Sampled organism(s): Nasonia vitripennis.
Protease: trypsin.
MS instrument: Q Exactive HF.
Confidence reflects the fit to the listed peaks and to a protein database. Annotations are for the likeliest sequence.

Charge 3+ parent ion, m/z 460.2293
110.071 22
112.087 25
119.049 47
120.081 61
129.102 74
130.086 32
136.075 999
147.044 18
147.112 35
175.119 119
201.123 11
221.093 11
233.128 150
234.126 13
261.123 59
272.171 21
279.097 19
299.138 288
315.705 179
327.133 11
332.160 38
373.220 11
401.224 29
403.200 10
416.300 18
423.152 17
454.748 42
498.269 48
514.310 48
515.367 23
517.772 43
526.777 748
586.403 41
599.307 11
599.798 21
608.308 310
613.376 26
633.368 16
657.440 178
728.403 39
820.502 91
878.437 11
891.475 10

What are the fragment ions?
| m/z | ion |
|---|---|
| 175.12 | y(1) +R |
| 315.71 | y(5)^2 |
| 373.22 | y(6)^2 +D |
| 454.75 | y(7)^2 +Y |
| 498.27 | y(8)^2 +S |
| 526.78 | y(9)^2 +G |
| 608.31 | y(10)^2 +Y |
| 327.13 | b(2) +YY |
| 401.22 | y(3)-NH3 |
| 514.31 | y(4)-NH3 |
| 613.38 | y(5)-NH3 |
| 728.40 | y(6)-NH3 |
| 891.48 | y(7)-NH3 |
| 517.77 | y(9)-H2O^2 |
| 599.31 | y(10)-H2O^2 |
| 599.80 | y(10)-NH3^2 |
| 299.14 | a(2) |
| 201.12 | int(LS) |
| 221.09 | int(YG) |
| 279.10 | int(YD) |
| 423.15 | int(GSYD) |
| 112.09 | imm(R-NH3) |
| 136.08 | imm(Y) |

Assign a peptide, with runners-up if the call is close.
YYGSYDVLSRR [high, 99%]

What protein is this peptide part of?
Uncharacterized protein (A0A7M7TCF4), residues 397 to 407.

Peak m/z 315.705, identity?
The peak at m/z 315.705 is the ion y(5)^2, which here means the last 5 residues (VLSRR), charge 2+.

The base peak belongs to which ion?
The peak at m/z 136.075 is assigned to imm(Y), which represents the immonium ion of tyrosine.